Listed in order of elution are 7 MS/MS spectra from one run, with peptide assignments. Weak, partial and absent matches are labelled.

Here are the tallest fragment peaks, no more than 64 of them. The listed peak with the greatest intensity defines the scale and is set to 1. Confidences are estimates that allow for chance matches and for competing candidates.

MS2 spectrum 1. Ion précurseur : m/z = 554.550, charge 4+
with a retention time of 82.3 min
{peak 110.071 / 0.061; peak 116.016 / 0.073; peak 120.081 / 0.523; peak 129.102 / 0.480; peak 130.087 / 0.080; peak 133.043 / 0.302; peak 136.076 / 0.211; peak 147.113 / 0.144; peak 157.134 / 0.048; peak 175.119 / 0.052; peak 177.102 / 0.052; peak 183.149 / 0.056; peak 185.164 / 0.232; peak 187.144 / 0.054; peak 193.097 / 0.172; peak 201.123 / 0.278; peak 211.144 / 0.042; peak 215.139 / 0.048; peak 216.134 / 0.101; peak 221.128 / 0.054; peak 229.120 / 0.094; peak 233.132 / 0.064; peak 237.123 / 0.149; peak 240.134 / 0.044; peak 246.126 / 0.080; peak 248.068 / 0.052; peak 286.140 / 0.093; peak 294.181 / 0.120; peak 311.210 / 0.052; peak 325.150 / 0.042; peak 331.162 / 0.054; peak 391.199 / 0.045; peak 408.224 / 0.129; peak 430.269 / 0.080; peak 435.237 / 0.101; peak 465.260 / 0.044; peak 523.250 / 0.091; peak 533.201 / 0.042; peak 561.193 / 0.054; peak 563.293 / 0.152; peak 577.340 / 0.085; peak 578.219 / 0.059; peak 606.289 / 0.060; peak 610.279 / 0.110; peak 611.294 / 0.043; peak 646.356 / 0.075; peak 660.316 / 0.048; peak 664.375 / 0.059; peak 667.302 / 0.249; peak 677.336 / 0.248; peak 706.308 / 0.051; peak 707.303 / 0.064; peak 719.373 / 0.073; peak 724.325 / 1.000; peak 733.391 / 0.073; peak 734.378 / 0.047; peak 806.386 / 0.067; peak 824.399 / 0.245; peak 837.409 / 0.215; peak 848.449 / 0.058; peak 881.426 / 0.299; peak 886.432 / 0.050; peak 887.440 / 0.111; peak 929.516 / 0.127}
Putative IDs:
#1 VITYLDHSTQKPLIAC(+57.02)VEK (low)
Peak labels:
mz,ion
147.113,y1+
606.289,y5+
719.373,y6+
929.516,y8+
465.260,y8++
129.102,y1-H2O+
130.087,y1-NH3+
408.224,y7-NH3++
185.164,a2+
110.071,H immonium
133.043,C(cam) immonium
136.076,Y immonium
Apparently also in the isolation window: SKLTFSC(+57.02)LGGSDNFK, charge 3, m/z 554.27; its peaks: b2+ 216.134, y2+ 294.181, b4+ 430.269, y4+ 523.250, y5+ 610.279, y6+ 667.302, y7+ 724.325, b7+ 824.399, y8+ 837.409

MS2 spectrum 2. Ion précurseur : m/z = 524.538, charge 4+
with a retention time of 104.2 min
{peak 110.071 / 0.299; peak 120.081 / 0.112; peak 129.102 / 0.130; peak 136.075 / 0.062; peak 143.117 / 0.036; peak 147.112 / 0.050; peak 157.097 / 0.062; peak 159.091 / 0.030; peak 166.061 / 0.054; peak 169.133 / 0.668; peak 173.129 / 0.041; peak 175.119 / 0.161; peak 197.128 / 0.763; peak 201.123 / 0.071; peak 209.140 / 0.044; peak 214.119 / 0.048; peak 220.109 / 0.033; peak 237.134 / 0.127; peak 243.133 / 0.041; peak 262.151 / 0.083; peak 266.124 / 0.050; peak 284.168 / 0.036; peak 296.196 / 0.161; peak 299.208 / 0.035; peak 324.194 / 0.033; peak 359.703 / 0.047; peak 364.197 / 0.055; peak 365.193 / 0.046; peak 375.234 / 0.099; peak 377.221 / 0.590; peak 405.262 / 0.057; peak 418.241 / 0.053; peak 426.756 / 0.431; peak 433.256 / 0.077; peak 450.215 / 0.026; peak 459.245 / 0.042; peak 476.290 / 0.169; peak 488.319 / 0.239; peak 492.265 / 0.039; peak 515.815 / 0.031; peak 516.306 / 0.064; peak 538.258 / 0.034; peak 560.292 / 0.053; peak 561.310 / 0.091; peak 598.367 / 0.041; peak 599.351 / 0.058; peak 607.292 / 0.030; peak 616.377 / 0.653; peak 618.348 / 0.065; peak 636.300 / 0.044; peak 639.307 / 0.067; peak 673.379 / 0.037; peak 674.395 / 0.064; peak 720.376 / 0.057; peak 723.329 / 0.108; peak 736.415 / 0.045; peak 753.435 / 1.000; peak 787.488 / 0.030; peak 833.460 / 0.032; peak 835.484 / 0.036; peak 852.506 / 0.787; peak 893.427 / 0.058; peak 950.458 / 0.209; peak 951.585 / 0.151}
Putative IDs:
#1 LSEEQQHIIAILLDAHHK (fairly high)
PTMs: none
Calculated monoisotopic mass: 2094.1222 Da
Peak labels:
mz,ion
147.112,y1+
284.168,y2+
492.265,y4+
607.292,y5+
720.376,y6+
833.460,y7+
201.123,b2+
129.102,y1-H2O+
736.415,b13-NH3++
173.129,a2+
110.071,H immonium

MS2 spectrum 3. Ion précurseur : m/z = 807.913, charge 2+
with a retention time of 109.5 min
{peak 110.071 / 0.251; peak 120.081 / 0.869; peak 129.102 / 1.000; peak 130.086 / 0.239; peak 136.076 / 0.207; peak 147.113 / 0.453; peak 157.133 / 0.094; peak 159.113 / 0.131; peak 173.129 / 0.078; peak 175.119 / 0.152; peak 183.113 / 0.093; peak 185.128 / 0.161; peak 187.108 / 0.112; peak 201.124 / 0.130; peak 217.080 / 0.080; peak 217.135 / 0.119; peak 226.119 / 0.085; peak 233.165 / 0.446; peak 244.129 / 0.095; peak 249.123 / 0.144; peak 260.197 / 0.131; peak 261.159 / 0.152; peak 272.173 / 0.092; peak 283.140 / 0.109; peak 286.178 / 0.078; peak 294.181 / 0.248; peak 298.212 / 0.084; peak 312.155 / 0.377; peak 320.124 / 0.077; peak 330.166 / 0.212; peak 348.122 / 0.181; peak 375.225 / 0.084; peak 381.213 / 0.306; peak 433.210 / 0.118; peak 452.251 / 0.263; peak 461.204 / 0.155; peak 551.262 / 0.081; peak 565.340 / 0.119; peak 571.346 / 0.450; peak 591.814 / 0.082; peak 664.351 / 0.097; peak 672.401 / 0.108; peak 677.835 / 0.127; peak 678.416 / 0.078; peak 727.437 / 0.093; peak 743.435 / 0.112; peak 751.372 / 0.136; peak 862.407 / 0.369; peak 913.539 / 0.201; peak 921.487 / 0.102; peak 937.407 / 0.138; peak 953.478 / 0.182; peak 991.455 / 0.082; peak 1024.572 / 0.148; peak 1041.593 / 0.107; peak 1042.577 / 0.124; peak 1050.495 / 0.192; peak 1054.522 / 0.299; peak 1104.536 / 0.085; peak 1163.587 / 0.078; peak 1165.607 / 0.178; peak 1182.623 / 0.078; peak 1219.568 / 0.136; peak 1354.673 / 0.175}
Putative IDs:
#1 LFGDKTC(+57.02)DLLASFK (high)
PTMs: carbamidomethylation on C7
Calculated monoisotopic mass: 1613.8123 Da
Peak labels:
mz,ion
147.113,y1+
294.181,y2+
381.213,y3+
452.251,y4+
565.340,y5+
678.416,y6+
953.478,y8+
1054.522,y9+
1182.623,y10+
591.814,y10++
1354.673,y12+
677.835,y12++
751.372,y13++
261.159,b2+
433.210,b4+
937.407,b8+
1050.495,b9+
1163.587,b10+
129.102,y1-H2O+
130.086,y1-NH3+
1165.607,y10-NH3+
233.165,a2+
244.129,DK internal
320.124,FGD internal
120.081,F immonium
Apparently also in the isolation window: AILVDLEPGTMDSVR, charge 2, m/z 808.42; its peaks: y1+ 175.119, b2+ 185.128, b3+ 298.212, y8+ 862.407, y9+ 991.455, y10+ 1104.536, y11+ 1219.568

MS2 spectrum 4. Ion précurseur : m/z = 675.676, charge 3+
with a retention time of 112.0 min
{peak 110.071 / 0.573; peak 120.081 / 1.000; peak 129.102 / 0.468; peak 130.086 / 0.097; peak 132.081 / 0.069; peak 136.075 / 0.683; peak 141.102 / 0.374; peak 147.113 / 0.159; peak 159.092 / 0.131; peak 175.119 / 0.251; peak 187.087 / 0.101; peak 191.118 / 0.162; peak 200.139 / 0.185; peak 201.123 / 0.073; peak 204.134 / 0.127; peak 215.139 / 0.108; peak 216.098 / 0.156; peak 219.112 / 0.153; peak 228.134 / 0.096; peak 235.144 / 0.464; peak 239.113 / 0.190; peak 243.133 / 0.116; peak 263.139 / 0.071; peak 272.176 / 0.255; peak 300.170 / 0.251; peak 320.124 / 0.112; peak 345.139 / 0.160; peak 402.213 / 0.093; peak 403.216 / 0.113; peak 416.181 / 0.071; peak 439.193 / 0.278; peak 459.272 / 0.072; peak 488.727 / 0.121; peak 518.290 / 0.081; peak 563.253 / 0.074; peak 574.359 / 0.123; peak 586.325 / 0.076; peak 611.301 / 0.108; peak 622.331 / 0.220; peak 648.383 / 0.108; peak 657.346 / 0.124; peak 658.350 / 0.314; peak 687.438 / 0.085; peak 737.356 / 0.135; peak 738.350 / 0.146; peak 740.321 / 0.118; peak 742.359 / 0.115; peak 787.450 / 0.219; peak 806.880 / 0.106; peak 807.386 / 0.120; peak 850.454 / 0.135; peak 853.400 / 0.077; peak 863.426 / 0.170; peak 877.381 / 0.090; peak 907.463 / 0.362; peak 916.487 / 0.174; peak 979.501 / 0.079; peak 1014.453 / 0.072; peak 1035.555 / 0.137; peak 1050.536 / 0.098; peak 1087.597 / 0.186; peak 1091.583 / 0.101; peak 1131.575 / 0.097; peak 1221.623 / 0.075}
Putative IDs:
#1 LWIEFDGEKGLDYGGVAR (high)
PTMs: none
Calculated monoisotopic mass: 2024.0003 Da
Peak labels:
mz,ion
175.119,y1+
459.272,y5+
622.331,y6+
737.356,y7+
850.454,y8+
907.463,y9+
1035.555,y10+
518.290,y10++
1221.623,y12+
742.359,y14++
806.880,y15++
863.426,y16++
300.170,b2+
272.176,a2+
228.134,GVA internal
320.124,FDG internal
120.081,F immonium
136.075,Y immonium
159.092,W immonium
807.386,y15++ isotope

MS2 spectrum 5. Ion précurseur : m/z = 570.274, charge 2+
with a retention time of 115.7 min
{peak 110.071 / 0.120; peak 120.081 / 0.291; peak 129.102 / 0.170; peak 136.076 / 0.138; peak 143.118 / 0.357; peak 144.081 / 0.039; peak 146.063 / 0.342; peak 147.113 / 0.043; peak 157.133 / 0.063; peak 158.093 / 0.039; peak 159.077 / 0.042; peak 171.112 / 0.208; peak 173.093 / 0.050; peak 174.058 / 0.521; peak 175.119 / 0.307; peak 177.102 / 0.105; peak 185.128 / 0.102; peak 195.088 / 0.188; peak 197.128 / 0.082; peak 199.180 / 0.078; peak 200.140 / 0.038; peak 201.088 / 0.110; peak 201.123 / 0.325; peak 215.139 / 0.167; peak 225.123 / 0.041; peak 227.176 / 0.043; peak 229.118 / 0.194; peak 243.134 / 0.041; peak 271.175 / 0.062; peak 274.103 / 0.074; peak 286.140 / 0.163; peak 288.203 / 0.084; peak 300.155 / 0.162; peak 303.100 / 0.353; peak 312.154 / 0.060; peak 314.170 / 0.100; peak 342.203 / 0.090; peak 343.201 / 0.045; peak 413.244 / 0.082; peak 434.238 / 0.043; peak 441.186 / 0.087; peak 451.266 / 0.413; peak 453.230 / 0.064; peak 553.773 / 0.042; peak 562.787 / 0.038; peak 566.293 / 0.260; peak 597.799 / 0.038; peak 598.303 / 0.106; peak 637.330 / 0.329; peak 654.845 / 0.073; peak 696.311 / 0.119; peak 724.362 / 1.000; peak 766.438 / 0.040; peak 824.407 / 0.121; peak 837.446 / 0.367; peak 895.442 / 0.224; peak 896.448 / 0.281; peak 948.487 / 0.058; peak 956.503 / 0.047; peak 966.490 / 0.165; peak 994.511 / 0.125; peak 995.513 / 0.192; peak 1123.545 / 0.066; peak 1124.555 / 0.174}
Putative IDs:
#1 (+42.01)-MELSADYLR (high)
PTMs: acetylation on the N-terminus
Calculated monoisotopic mass: 1138.5329 Da
Peak labels:
mz,ion
175.119,y1+
288.203,y2+
451.266,y3+
566.293,y4+
637.330,y5+
724.362,y6+
837.446,y7+
966.490,y8+
174.058,b1+
303.100,b2+
158.093,y1-NH3+
271.175,y2-NH3+
434.238,y3-NH3+
146.063,a1+
159.077,SA internal
201.123,LS internal
215.139,EL-CO internal
225.123,EL-H2O internal
243.134,EL internal
274.103,SAD internal
136.076,Y immonium

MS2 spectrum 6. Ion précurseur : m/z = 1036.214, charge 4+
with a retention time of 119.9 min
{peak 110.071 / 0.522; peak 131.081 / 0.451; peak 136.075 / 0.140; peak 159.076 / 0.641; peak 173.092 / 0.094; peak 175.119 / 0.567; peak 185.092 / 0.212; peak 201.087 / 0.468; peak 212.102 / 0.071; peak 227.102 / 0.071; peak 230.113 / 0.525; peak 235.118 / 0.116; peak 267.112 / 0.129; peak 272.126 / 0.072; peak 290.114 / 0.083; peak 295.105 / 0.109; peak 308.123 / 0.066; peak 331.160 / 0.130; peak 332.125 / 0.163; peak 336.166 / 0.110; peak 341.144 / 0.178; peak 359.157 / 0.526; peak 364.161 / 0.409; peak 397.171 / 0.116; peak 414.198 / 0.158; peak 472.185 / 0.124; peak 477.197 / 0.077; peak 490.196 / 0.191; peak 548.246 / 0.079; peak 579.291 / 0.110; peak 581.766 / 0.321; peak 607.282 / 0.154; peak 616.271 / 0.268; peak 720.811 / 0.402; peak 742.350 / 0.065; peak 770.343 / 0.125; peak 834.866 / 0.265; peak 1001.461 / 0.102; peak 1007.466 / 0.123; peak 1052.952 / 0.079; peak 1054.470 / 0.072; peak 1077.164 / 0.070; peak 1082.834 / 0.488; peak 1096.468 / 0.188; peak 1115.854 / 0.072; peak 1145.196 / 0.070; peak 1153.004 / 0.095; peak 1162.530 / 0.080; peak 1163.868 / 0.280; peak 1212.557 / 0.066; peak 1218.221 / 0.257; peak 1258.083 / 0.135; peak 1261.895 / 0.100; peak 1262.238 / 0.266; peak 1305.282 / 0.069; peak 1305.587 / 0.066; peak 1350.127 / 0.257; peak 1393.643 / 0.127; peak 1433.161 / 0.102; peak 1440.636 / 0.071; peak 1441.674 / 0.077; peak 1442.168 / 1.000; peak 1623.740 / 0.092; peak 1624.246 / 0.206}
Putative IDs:
#1 SAAEMYGSVPEHPSPSPLLSSSFDLDYDFQRDYYDR (high)
PTMs: none
Calculated monoisotopic mass: 4140.8324 Da
Peak labels:
mz,ion
175.119,y1+
616.271,y4+
1162.530,y8+
581.766,y8++
1440.636,y10+
720.811,y10++
834.866,y12++
1052.952,y16++
1096.468,y17++
1153.004,y18++
1258.083,y20++
1350.127,y22++
1393.643,y23++
1442.168,y24++
1007.466,y25+++
1623.740,y27++
1082.834,y27+++
1115.854,y28+++
1163.868,y30+++
1218.221,y31+++
1261.895,y32+++
159.076,b2+
230.113,b3+
359.157,b4+
490.196,b5+
1433.161,b27++
212.102,b3-H2O+
341.144,b4-H2O+
472.185,b5-H2O+
131.081,a2+
331.160,a4+
173.092,AE-CO internal
185.092,PS internal
201.087,AE internal
227.102,PE internal
235.118,HP internal
272.126,AAE internal
290.114,YGS-H2O internal
308.123,YGS internal
364.161,PEH internal
548.246,PEHPS internal
110.071,H immonium
136.075,Y immonium
1262.238,y32+++ isotope
1624.246,y27++ isotope

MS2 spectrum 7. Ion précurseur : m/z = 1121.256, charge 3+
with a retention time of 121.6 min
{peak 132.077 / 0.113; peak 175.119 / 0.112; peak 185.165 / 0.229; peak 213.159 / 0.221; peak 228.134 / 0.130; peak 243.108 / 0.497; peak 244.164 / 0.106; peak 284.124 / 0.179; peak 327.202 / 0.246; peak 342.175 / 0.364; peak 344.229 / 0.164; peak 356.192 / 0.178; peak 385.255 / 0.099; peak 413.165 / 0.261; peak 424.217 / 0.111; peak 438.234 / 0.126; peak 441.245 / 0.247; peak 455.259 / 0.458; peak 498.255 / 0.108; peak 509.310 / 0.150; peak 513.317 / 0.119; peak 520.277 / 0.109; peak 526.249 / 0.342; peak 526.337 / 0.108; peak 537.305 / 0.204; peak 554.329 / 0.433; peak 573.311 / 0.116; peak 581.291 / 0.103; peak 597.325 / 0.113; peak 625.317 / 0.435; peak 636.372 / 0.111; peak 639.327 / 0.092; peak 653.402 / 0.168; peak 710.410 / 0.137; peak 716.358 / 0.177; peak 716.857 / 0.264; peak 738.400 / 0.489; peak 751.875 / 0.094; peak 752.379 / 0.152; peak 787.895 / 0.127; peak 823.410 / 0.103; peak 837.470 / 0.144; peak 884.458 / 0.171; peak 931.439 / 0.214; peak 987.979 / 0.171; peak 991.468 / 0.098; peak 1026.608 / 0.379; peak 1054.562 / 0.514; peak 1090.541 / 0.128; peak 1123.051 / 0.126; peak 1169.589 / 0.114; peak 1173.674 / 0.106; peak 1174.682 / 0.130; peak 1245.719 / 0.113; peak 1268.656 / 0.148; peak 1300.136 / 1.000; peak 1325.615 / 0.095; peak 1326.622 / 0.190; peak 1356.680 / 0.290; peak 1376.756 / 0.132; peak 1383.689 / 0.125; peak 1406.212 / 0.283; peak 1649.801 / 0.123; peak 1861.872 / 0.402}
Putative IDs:
#1 AAQHQANQAAVAAQAAAAAATVMAFPPGALHPLPK (low)
Peak labels:
mz,ion
244.164,y2+
1026.608,y10+
1173.674,y11+
991.468,b10+
1090.541,b11+
581.291,b12++
716.358,b15++
751.875,b16++
716.857,b15++ isotope
752.379,b16++ isotope
1174.682,y11+ isotope

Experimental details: The biological source of the sample is Mus musculus. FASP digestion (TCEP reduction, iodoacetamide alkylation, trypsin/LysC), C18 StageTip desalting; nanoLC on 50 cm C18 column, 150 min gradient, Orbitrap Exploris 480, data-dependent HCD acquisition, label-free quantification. Proteolysis: trypsin. The peptide ions were fragmented by HCD; the mass spectrometer was Orbitrap Exploris 480.